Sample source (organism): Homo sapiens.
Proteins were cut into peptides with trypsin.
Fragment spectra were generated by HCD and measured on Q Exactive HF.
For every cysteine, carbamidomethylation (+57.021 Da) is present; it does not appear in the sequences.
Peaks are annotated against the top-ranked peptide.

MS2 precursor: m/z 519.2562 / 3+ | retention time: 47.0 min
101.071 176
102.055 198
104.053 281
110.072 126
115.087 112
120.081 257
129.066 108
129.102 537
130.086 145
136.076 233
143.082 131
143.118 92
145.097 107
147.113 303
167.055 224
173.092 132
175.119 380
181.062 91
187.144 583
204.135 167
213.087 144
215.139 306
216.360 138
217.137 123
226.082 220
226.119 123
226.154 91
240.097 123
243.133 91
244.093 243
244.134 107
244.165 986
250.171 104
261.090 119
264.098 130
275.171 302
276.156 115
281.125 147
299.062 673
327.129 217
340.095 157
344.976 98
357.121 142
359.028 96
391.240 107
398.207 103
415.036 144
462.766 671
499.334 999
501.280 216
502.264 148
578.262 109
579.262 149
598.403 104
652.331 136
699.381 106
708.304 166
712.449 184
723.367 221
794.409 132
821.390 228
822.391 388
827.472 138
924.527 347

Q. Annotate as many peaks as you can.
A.
m/z 101.071: imm(Q)
m/z 102.055: a1
m/z 104.053: imm(M)
m/z 175.119: y1
m/z 226.082: b2-H2O
m/z 244.093: b2
m/z 250.171: y4++
m/z 327.129: internal PN(deam)N
m/z 357.121: b3-H2O
m/z 462.766: y8++
m/z 499.334: y4
m/z 598.403: y5
m/z 712.449: y6
m/z 827.472: y7
m/z 924.527: y8

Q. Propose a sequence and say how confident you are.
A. ENMEQPN(deam)NVPVKR (good)

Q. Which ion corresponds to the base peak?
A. m/z: 499.334 | Ion: y4 | Description: the last 4 residues (PVKR), charge 1+

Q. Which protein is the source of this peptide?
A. Inactive phospholipase C-like protein 2 (PLCL2, Q9UPR0), residues 599 to 611.